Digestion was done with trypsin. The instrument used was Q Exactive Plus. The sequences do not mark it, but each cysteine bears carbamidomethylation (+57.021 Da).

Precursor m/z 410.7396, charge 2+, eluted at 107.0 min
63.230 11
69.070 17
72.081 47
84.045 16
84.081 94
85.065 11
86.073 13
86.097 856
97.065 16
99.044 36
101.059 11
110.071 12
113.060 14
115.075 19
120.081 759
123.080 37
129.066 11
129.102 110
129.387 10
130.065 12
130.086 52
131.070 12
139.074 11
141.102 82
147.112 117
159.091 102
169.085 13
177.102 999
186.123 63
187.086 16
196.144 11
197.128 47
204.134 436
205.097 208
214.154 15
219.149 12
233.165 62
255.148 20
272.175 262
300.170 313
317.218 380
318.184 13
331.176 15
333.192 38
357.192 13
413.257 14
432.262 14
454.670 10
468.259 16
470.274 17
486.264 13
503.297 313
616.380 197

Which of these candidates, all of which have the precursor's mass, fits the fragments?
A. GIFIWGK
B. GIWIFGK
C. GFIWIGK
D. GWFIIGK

Final answer: C, GFIWIGK. Match counts for b and y ions: 4 for A, 4 for B, 7 for C and 3 for D.

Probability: 0.98
Peak annotations: y1 at 147.11, y2 at 204.13, y3 at 317.22, y4 at 503.30, y5 at 616.38, b2 at 205.10, b3 at 318.18, y1-H2O at 129.10, y1-NH3 at 130.09, y2-H2O at 186.12, b2-H2O at 187.09, b3-H2O at 300.17, a2 at 177.10, int WIG at 357.19, int IWI at 413.26, int IWIG at 470.27, immonium K-NH3 at 84.08, immonium L/I at 86.10, immonium F at 120.08, immonium W at 159.09